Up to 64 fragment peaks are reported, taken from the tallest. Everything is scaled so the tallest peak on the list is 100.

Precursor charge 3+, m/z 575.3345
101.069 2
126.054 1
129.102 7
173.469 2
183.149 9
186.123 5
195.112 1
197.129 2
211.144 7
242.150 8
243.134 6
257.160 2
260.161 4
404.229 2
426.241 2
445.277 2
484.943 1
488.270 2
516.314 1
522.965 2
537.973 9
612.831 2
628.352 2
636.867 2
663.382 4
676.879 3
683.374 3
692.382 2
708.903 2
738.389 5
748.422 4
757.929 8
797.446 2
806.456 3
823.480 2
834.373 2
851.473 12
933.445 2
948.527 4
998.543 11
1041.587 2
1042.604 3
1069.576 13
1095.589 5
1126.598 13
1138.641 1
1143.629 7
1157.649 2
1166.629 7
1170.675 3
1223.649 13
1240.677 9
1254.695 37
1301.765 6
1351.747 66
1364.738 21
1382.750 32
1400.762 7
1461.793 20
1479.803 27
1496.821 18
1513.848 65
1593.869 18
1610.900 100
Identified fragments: a2 (183.149), b2 (211.144), y2-H2O (242.150), y2-NH3 (243.134), int. AGK (257.160), y2 (260.161), int. FAGK (404.229), y4 (445.277), y5 (516.314), y6 (663.382), y12^2+ (708.903), int. PDQQRL (738.389), y13-H2O^2+ (748.422), y14-NH3^2+ (797.446), b8 (948.527), y11 (1301.765), y13-NH3 (1496.821), y13 (1513.848), y14-NH3 (1593.869), y14 (1610.900)
Top candidate: IPPDQQRLIFAGKQL
Certainty: near certain
PTMs: none
Elemental formula: C79H130N22O21
Calculated monoisotopic mass: 1722.9781 Da
Error: +2.1 ppm
Bond coverage: 9 of 14
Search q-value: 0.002
Order taken from the database: Q5-L8, G12-K13, Q14-L15

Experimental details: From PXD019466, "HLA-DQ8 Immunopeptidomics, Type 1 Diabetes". The sample is from Homo sapiens. Peptides presented by HLA-DQ8 were immunopurified from one EBV-transformed B lymphoblastoid cell line to identify linear, spliced and modified peptides. The design is a single sample split into HPLC fractions, with no comparison between conditions. The sample: material: B lymphoblastoid cells (EBV-transformed), HLA-DQ8 immunopurified peptides; extract: anti-HLA-DQ immunoaffinity, acid elution. The samples were not digested with a protease. The spectra were recorded on Orbitrap Fusion.